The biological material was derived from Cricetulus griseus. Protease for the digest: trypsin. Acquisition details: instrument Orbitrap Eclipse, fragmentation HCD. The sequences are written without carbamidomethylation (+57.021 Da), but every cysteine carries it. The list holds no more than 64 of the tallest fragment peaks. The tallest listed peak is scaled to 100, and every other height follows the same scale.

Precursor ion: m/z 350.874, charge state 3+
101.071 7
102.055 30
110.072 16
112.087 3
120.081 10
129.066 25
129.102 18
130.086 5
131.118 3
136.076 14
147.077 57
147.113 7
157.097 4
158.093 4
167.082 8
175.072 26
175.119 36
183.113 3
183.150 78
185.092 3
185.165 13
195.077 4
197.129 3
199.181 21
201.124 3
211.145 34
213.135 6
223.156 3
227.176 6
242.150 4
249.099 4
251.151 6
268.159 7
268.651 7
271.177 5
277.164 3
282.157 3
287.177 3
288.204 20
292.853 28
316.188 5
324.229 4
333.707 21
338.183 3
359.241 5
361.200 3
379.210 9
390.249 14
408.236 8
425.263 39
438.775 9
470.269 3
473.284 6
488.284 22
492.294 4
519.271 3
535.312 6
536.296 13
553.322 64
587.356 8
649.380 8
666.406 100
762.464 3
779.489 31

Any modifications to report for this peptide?
The answer is no.

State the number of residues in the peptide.
9 residues.

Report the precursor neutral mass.
1049.600 Da, calculated as (m/z − 1.00728) × 3.

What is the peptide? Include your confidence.
SSPIIQHLR
ID confidence: 99%
Other candidates: none close

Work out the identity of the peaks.
- y5+, 666.41
- int. PI-CO, 183.15
- y4+, 553.32
- a2+, 147.08
- y3+, 425.26
- y1+, 175.12
- int. PI, 211.15
- y6+, 779.49
- y7+++, 292.85
- b2+, 175.07
- y5++, 333.71
- int. II-CO, 199.18
- y2+, 288.20
- Imm-H, 110.07
- y6++, 390.25
- y4-NH3+, 536.30
- y7++, 438.78
- int. IQH, 379.21
- y3-NH3+, 408.24
- y5-NH3+, 649.38
- int. SP-H2O, 167.08
- y4-NH3++, 268.65
- Imm-Q, 101.07
- y3++, 213.14
- int. II, 227.18
- int. HL, 251.15
- y8-H2O++, 473.28
- y4-H2O+, 535.31
- y2-NH3+, 271.18
- int. PII, 324.23
- int. IQ, 242.15
- y1-NH3+, 158.09
- int. SP-CO, 157.10
- int. IIQH, 492.29
- y4++, 277.16
- int. HL-CO, 223.16
- y6-NH3+, 762.46
- Imm-R-NH3, 112.09
- int. SP, 185.09